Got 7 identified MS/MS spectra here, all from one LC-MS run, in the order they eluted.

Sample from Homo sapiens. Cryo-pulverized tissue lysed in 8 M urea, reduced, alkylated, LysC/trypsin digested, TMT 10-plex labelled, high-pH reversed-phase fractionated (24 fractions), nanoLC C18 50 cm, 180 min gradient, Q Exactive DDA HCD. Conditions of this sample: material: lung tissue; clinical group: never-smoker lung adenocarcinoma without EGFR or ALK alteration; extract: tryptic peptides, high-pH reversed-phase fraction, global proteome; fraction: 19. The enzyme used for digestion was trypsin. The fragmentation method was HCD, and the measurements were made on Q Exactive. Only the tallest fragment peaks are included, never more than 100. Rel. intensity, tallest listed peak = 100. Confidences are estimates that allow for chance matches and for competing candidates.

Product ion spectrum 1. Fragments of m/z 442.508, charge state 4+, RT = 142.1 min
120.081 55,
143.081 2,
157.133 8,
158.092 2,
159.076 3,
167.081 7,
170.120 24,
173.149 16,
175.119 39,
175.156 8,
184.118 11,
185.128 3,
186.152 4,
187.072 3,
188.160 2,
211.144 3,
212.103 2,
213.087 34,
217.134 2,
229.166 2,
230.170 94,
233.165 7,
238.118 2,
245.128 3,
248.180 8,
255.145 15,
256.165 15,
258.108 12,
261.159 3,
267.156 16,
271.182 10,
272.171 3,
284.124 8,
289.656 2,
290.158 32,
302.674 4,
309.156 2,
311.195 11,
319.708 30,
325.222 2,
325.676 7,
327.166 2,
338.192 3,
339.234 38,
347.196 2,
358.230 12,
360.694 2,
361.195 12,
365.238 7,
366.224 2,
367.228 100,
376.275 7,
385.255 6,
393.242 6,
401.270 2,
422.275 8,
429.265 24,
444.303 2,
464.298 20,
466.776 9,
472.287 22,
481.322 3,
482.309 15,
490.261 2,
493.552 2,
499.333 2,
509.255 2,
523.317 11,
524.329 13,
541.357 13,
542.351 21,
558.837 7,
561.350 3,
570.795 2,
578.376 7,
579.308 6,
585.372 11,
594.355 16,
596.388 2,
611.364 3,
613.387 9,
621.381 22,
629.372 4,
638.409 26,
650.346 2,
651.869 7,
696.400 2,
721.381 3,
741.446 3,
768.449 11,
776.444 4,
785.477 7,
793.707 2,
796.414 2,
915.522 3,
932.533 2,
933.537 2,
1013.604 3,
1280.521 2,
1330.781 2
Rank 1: (+229.16)-HPDAALFFPPLRR with an M+1 precursor (99%)
Elemental formula: C81[13C]4H129N22[15N]O18; Protein match: Matrix metalloproteinase-28 (MMP28, Q9H239); Residues: 417-429
Fragment assignments: 367.228 -> b1 | 230.170 -> tag ion | 120.081 -> immonium F | 175.119 -> y1 | 339.234 -> a1 | 213.087 -> int. PD | 290.158 -> b3++ | 319.708 -> y5++ | 638.409 -> y5 | 621.381 -> y5-NH3 | 464.298 -> int. PPLR | 594.355 -> y10++ | 256.165 -> int. AAL | 541.357 -> y4 | 524.329 -> y4-NH3 | 361.195 -> b5++ | 258.108 -> int. DAA | 184.118 -> b1++ | 768.449 -> y6-NH3 | 311.195 -> y5-NH3++ | 523.317 -> y8++ | 271.182 -> y4++ | 466.776 -> y7++ | 157.133 -> int. AL-CO | 284.124 -> int. PDA | 785.477 -> y6 | 651.869 -> y11++ | 325.676 -> b4++ | 558.837 -> y9++ | 233.165 -> int. LF-CO | 393.242 -> y6++ | 579.308 -> b3 | 211.144 -> int. PL | 721.381 -> b5 | 187.072 -> int. DA | 915.522 -> y7-NH3 | 245.128 -> int. FP | 185.128 -> int. AL | 261.159 -> int. LF | 159.076 -> int. DA-CO | 650.346 -> b4 | 444.303 -> y3 | 143.081 -> int. AA | 158.092 -> y1-NH3 | 217.134 -> int. FP-CO

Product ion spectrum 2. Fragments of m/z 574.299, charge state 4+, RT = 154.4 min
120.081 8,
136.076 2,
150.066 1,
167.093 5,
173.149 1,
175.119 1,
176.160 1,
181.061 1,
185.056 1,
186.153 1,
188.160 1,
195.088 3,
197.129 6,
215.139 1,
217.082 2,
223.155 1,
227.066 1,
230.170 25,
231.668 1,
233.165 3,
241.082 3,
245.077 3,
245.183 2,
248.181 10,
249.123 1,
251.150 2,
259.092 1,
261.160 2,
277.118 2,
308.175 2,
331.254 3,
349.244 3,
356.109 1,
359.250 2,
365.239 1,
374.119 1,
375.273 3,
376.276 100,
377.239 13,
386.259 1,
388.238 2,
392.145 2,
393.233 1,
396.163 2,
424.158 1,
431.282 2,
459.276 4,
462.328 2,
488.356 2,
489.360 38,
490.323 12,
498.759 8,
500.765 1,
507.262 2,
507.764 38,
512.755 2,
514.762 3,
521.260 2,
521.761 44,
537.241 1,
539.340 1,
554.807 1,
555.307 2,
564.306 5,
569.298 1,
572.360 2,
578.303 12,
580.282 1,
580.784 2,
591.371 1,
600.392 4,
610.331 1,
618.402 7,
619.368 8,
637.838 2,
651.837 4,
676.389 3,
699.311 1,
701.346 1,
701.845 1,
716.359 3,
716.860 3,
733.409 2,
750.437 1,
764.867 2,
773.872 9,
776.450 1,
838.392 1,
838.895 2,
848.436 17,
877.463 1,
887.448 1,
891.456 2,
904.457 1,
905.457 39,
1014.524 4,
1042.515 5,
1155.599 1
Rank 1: (+229.16)-FIEGGDGHLFEDEEIK(+229.16) with an M+1 precursor (99%)
Elemental formula: C98[13C]8H159N21[15N]2O33; Protein match: Periostin (POSTN, Q15063); Residues: 790-805
Fragment assignments: 376.276 -> y1 | 521.761 -> b8++ | 905.457 -> b7 | 489.360 -> y2 | 230.170 -> tag ion | 848.436 -> b6 | 377.239 -> b1 | 578.303 -> b9++ | 490.323 -> b2 | 773.872 -> b12++ | 619.368 -> b3 | 120.081 -> immonium F | 618.402 -> y3 | 1042.515 -> b8 | 167.093 -> int. GH-CO | 651.837 -> b10++ | 600.392 -> y3-H2O | 1014.524 -> a8 | 245.077 -> int. ED | 349.244 -> a1 | 716.860 -> b11++ isotope | 716.359 -> b11++ | 241.082 -> int. EE-H2O | 233.165 -> int. LF-CO | 195.088 -> int. GH | 676.389 -> b4 | 733.409 -> b5 | 462.328 -> a2 | 359.250 -> y1-NH3 | 512.755 -> b8-H2O++ | 392.145 -> int. FED | 261.160 -> int. LF | 245.183 -> y2++ | 838.895 -> b13++ isotope | 764.867 -> b12-H2O++ | 277.118 -> int. FE | 217.082 -> int. ED-CO | 251.150 -> int. HL | 227.066 -> int. ED-H2O | 838.392 -> b13++ | 569.298 -> b9-H2O++ | 223.155 -> int. HL-CO | 259.092 -> int. EE | 356.109 -> int. EDE-H2O | 591.371 -> a3 | 249.123 -> int. FE-CO | 887.448 -> b7-H2O | 1155.599 -> b9 | 877.463 -> a7 | 374.119 -> int. EDE

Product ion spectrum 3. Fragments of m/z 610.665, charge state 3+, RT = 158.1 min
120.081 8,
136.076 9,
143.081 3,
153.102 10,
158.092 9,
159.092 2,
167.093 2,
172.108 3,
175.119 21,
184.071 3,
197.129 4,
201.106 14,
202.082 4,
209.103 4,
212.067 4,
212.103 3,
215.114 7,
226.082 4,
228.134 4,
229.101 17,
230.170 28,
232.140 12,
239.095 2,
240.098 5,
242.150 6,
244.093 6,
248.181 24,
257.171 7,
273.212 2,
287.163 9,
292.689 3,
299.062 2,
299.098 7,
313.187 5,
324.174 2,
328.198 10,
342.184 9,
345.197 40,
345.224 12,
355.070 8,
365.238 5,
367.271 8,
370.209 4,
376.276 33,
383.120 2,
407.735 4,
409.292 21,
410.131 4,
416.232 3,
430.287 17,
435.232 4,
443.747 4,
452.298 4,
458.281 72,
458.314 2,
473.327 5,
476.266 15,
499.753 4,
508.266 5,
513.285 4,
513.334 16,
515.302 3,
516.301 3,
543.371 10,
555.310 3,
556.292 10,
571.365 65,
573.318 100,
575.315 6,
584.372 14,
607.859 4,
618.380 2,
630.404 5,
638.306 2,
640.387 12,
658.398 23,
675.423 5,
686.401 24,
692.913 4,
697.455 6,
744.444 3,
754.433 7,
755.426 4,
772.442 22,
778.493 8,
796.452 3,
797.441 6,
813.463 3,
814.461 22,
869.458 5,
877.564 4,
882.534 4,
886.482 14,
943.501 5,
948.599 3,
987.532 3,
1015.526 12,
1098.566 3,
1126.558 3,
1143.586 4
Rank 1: (+229.16)-DLISNNEQLPMLGR with an M+1 precursor (99%)
Elemental formula: C75[13C]4H134N21[15N]O25S; Protein match: HLA class II histocompatibility antigen gamma chain (CD74, P04233); Residues: 22-35
Fragment assignments: 573.318 -> y5 | 458.281 -> b2 | 571.365 -> b3 | 345.197 -> b1 | 230.170 -> tag ion | 686.401 -> y6 | 658.398 -> b4 | 772.442 -> b5 | 814.461 -> y7 | 175.119 -> y1 | 229.101 -> int. PM | 430.287 -> a2 | 476.266 -> y4 | 886.482 -> b6 | 201.106 -> int. PM-CO | 345.224 -> y3 | 1015.526 -> b7 | 232.140 -> y2 | 640.387 -> b4-H2O | 543.371 -> a3 | 328.198 -> y3-NH3 | 556.292 -> y5-NH3 | 342.184 -> int. LPM | 287.163 -> y5++ | 158.092 -> y1-NH3 | 215.114 -> y2-NH3 | 754.433 -> b5-H2O | 242.150 -> int. QL | 244.093 -> int. NE | 797.441 -> y7-NH3 | 943.501 -> y8 | 869.458 -> b6-NH3 | 630.404 -> a4 | 1143.586 -> b8 | 226.082 -> int. NE-H2O | 407.735 -> y7++ | 202.082 -> int. SN | 744.444 -> a5 | 184.071 -> int. SN-H2O | 1126.558 -> b8-NH3 | 987.532 -> a7

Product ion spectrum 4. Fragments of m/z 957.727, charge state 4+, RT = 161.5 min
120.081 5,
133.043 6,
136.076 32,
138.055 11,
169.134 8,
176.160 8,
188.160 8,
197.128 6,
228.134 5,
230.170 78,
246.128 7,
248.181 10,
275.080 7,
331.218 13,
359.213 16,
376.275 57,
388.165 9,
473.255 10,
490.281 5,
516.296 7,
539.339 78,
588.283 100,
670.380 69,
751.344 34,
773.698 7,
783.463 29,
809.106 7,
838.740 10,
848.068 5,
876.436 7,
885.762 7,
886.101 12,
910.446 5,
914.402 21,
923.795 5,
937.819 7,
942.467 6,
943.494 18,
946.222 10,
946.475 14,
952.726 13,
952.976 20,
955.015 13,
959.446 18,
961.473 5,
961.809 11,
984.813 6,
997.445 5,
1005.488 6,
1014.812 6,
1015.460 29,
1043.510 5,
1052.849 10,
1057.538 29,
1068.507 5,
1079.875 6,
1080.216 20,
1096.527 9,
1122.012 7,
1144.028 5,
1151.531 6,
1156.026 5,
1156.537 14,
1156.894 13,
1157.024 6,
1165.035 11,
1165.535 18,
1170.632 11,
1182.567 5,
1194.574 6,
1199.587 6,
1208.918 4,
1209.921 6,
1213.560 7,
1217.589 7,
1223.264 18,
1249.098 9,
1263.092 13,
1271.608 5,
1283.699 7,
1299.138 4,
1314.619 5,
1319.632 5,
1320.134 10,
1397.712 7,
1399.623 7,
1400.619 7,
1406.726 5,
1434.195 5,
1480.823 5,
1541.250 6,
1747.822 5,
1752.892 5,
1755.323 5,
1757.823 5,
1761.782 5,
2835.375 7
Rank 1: (+229.16)-ENDYYTPTGEFRVDREGSPVLLNC(+57.02)LMYK(+229.16) with an M+3 precursor (90%)
Elemental formula: C164[13C]8H264N40[15N]2O52S2; Protein match: Dolichyl-diphosphooligosaccharide--protein glycosyltransferase subunit STT3A (STT3A, P46977); Residues: 614-641
Fragment assignments: 588.283 -> b3 | 539.339 -> y2 | 230.170 -> tag ion | 670.380 -> y3 | 376.275 -> y1 | 751.344 -> b4 | 136.076 -> immonium Y | 783.463 -> y4 | 1057.538 -> y6 | 1015.460 -> b6 | 914.402 -> b5 | 1080.216 -> y25+++ isotope | 952.976 -> prec-NH3++++ isotope | 1165.535 -> b18-NH3++ isotope | 943.494 -> y5 | 359.213 -> b1 | 1263.092 -> b20-NH3++ | 952.726 -> prec-NH3++++ | 955.015 -> y14++ | 331.218 -> a1 | 886.101 -> b21+++ isotope | 1165.035 -> b18-NH3++ | 1170.632 -> y7 | 961.809 -> b23+++ isotope | 1320.134 -> b21-NH3++ isotope | 473.255 -> b2 | 388.165 -> int. LNC(+57.02) | 169.134 -> int. PV-CO | 275.080 -> int. NC(+57.02) | 1213.560 -> b8 | 1400.619 -> b10 isotope | 1399.623 -> b10 | 885.762 -> b21+++ | 1283.699 -> y8 | 1079.875 -> y25+++ | 197.128 -> int. PV | 133.043 -> immonium C(cam) | 1014.812 -> b24+++ | 120.081 -> immonium F | 848.068 -> b20+++ | 961.473 -> b23+++ | 228.134 -> int. LN | 1271.608 -> b20++ | 997.445 -> b6-H2O | 1319.632 -> b21-NH3++

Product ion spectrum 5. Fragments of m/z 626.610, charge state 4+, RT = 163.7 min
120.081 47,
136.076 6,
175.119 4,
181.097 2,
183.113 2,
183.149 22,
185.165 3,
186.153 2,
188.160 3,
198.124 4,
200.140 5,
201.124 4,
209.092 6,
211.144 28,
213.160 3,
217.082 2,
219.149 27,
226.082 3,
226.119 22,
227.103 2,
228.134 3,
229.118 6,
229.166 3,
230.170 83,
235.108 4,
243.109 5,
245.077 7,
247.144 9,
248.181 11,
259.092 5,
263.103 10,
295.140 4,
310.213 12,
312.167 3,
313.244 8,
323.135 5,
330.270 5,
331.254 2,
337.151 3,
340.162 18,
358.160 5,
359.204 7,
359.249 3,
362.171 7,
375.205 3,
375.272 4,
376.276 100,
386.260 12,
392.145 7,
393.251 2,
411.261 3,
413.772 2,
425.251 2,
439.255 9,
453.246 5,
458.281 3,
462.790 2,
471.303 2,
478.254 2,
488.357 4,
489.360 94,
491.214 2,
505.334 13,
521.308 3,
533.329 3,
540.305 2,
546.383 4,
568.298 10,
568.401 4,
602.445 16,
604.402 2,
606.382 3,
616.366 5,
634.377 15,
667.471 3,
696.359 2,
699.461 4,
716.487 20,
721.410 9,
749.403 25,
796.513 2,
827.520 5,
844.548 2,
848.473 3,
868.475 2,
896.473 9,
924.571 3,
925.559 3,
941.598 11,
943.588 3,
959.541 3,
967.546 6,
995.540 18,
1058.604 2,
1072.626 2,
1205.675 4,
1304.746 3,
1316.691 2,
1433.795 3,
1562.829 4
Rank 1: VFDEFK(+229.16)PLVEEPQNLIK(+229.16) (99%)
Elemental formula: C112[13C]8H189N23[15N]2O32; Protein match: Albumin (ALB, P02768); Residues: 397-413
Fragment assignments: 376.276 -> y1 | 489.360 -> y2 | 230.170 -> tag ion | 120.081 -> immonium F | 211.144 -> int. PL | 219.149 -> a2 | 749.403 -> int. DEFK(+229.16) | 226.119 -> int. PQ | 183.149 -> int. PL-CO | 716.487 -> y4 | 995.540 -> b6 | 340.162 -> int. PQN | 602.445 -> y3 | 634.377 -> int. EFK(+229.16) | 505.334 -> int. FK(+229.16) | 310.213 -> int. PLV | 941.598 -> y6 | 568.298 -> int. PLVEE | 263.103 -> int. FD | 439.255 -> int. PLVE | 247.144 -> b2 | 362.171 -> b3 | 245.077 -> int. DE | 392.145 -> int. FDE | 229.118 -> int. VE | 209.092 -> int. EP-H2O | 967.546 -> a6 | 616.366 -> int. EFK(+229.16)-H2O | 453.246 -> int. PQNL | 200.140 -> int. NL-CO | 243.109 -> int. QN | 259.092 -> int. EE | 827.520 -> y5-NH3 | 358.160 -> int. VEE | 699.461 -> y4-NH3 | 198.124 -> int. PQ-CO | 201.124 -> int. VE-CO | 568.401 -> int. K(+229.16)PL | 1562.829 -> b11 | 1205.675 -> b8 | 235.108 -> int. FD-CO | 359.249 -> y1-NH3 | 185.165 -> int. LV-CO | 228.134 -> int. NL | 667.471 -> int. K(+229.16)PLV | 1304.746 -> b9 | 924.571 -> y6-NH3 | 213.160 -> int. LV | 1433.795 -> b10 | 462.790 -> y6-NH3++ | 217.082 -> int. DE-CO | 471.303 -> y6++ | 844.548 -> y5 | 491.214 -> b4 | 227.103 -> int. EP

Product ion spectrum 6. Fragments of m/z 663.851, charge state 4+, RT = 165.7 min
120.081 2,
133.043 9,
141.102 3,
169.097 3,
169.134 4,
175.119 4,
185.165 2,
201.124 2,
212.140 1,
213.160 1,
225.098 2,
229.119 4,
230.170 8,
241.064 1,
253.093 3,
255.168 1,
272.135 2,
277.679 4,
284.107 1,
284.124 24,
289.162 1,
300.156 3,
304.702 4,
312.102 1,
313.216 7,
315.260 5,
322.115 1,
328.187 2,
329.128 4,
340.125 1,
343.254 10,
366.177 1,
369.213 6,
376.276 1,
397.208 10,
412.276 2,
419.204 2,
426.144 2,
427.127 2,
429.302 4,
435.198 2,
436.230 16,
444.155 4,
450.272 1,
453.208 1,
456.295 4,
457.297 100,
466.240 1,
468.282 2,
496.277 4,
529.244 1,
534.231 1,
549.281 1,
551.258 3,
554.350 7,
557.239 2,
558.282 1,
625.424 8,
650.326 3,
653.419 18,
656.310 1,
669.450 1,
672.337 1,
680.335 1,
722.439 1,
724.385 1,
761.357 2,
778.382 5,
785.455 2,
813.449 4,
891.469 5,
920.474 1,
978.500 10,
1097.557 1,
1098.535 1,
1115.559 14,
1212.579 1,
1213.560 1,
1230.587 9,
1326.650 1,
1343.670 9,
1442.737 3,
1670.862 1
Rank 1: (+229.16)-INPVC(+57.02)PADLVIDHSIQVDFNR with an M+1 precursor (99%)
Elemental formula: C114[13C]4H188N31[15N]O35S; Protein match: Cytoplasmic aconitate hydratase (ACO1, P21399); Residues: 114-134
Fragment assignments: 457.297 -> b2 | 284.124 -> int. PAD | 653.419 -> b4 | 436.230 -> y3 | 1115.559 -> y9 | 397.208 -> int. PADL | 343.254 -> b1 | 978.500 -> y8 | 1230.587 -> y10 | 1343.670 -> y11 | 133.043 -> immonium C(cam) | 230.170 -> tag ion | 625.424 -> a4 | 554.350 -> b3 | 891.469 -> y7 | 778.382 -> y6 | 315.260 -> a1 | 444.155 -> int. C(+57.02)PAD | 329.128 -> int. C(+57.02)PA | 429.302 -> a2 | 813.449 -> b5 | 496.277 -> int. PADLV | 175.119 -> y1 | 229.119 -> int. DL | 169.097 -> int. PA | 650.326 -> y5 | 253.093 -> int. DH | 551.258 -> y4 | 1442.737 -> y12 | 300.156 -> int. ADL | 141.102 -> int. PA-CO | 785.455 -> a5 | 225.098 -> int. HS | 201.124 -> int. SI | 272.135 -> y2-NH3 | 328.187 -> int. DLV | 120.081 -> immonium F | 185.165 -> int. LV-CO | 419.204 -> y3-NH3 | 761.357 -> y6-NH3 | 340.125 -> int. DHS | 366.177 -> int. IDH | 453.208 -> int. IDHS | 1098.535 -> y9-NH3 | 289.162 -> y2 | 322.115 -> int. DHS-H2O | 1097.557 -> y9-H2O | 213.160 -> int. LV | 466.240 -> int. HSIQ | 534.231 -> y4-NH3 | 1326.650 -> y11-NH3 | 1213.560 -> y10-NH3 | 672.337 -> y11++ | 558.282 -> y9++ | 1670.862 -> y14 | 549.281 -> y9-H2O++ | 1212.579 -> y10-H2O

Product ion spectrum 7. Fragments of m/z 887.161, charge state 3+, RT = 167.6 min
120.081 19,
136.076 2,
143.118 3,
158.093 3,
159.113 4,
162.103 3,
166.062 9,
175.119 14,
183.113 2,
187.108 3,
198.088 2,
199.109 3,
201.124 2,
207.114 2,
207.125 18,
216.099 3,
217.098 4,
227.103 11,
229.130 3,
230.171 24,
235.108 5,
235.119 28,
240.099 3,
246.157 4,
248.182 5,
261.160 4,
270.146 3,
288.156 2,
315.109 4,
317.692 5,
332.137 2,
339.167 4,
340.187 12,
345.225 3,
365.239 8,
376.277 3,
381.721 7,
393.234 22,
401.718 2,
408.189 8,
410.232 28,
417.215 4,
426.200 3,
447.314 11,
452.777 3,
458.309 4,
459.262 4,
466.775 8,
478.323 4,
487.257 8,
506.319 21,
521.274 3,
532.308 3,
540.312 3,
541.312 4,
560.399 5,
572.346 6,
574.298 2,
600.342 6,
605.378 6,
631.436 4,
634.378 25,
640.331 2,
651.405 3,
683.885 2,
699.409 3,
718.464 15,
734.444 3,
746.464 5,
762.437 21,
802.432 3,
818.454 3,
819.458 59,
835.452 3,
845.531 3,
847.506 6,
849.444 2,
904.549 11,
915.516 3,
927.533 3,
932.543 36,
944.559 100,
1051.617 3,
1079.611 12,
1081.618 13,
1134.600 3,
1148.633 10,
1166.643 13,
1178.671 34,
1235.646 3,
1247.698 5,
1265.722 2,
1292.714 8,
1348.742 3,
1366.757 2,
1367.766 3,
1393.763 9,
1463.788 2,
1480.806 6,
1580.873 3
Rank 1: (+229.16)-YIQQGIFSVTNPHPEIFLVAR with an M+1 precursor (99%)
Elemental formula: C122[13C]4H193N30[15N]O32; Protein match: Dedicator of cytokinesis protein 11 (DOCK11, Q5JSL3); Residues: 460-480
Fragment assignments: 944.559 -> y8 | 819.458 -> b5 | 932.543 -> b6 | 1178.671 -> y10 | 235.119 -> int. PH | 634.378 -> b3 | 230.171 -> tag ion | 393.234 -> b1 | 506.319 -> b2 | 762.437 -> b4 | 120.081 -> immonium F | 207.125 -> int. PH-CO | 718.464 -> y6 | 175.119 -> y1 | 1081.618 -> y9 | 1166.643 -> b8 | 1079.611 -> b7 | 340.187 -> int. PEI | 904.549 -> a6 | 227.103 -> int. PE | 1148.633 -> b8-H2O | 1393.763 -> y12 | 365.239 -> a1 | 487.257 -> int. PEIF | 1292.714 -> y11 | 605.378 -> y5 | 1480.806 -> b11 | 600.342 -> int. PEIFL | 847.506 -> y7 | 1247.698 -> b9-H2O | 235.108 -> int. FS | 261.160 -> int. IF | 458.309 -> y4 | 217.098 -> int. FS-H2O | 541.312 -> y9++ | 246.157 -> y2 | 159.113 -> int. SV-CO | 478.323 -> a2 | 532.308 -> y9-H2O++ | 345.225 -> y3 | 158.093 -> y1-NH3 | 927.533 -> y8-NH3 | 199.109 -> int. PE-CO | 270.146 -> int. SVT-H2O | 802.432 -> b5-NH3 | 216.099 -> int. TN | 187.108 -> int. SV | 734.444 -> a4 | 229.130 -> y2-NH3 | 1348.742 -> b10-H2O | 1051.617 -> a7 | 1367.766 -> b10 isotope | 915.516 -> b6-NH3 | 699.409 -> int. PEIFLV | 1265.722 -> b9 | 849.444 -> b13-NH3++ | 288.156 -> int. SVT | 574.298 -> int. PHPEI | 1366.757 -> b10 | 207.114 -> int. FS-CO | 136.076 -> immonium Y | 198.088 -> int. TN-H2O | 201.124 -> int. VT | 1463.788 -> b11-NH3 | 183.113 -> int. VT-H2O